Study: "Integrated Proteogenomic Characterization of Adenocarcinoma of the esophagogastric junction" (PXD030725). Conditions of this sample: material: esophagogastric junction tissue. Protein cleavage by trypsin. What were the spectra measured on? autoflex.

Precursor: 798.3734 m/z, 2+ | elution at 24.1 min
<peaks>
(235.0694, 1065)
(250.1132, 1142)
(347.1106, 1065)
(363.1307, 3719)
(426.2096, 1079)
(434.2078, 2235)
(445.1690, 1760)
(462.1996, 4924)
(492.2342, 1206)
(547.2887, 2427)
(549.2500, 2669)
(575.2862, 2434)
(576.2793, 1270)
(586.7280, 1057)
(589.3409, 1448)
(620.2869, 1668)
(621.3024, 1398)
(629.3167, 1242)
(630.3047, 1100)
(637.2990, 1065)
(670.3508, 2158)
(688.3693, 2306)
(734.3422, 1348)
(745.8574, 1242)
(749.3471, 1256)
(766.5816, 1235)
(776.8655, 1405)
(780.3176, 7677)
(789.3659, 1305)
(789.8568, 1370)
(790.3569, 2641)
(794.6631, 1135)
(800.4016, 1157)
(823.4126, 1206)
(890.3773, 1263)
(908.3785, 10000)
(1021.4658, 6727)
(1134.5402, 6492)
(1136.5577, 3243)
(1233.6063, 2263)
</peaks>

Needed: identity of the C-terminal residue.
Lysine (K)

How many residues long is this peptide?
Peptide length = 14 residues.

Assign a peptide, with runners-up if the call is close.
M(ox)SQVLIQC(cam)AGSEEK, probability 0.99

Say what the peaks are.
y4 (492.2342); y5 (549.2500); y6 (620.2869); y7 (780.3176); y8 (908.3785); y9 (1021.4658); y10 (1134.5402); y11 (1233.6063); b3 (363.1307); b4 (462.1996); b5 (575.2862); b6 (688.3693); y8-H2O (890.3773); b4-NH3 (445.1690); b6-H2O (670.3508); a4 (434.2078); a5 (547.2887); precursor-H2O²⁺ (789.3659); precursor-NH3²⁺ (789.8568)

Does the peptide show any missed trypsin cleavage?
Missed cleavages: none.

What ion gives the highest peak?
The ion y8 accounts for m/z 908.3785: the last 8 residues (QCAGSEEK), charge 1+.

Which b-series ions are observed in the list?
b3, b4, b5 and b6.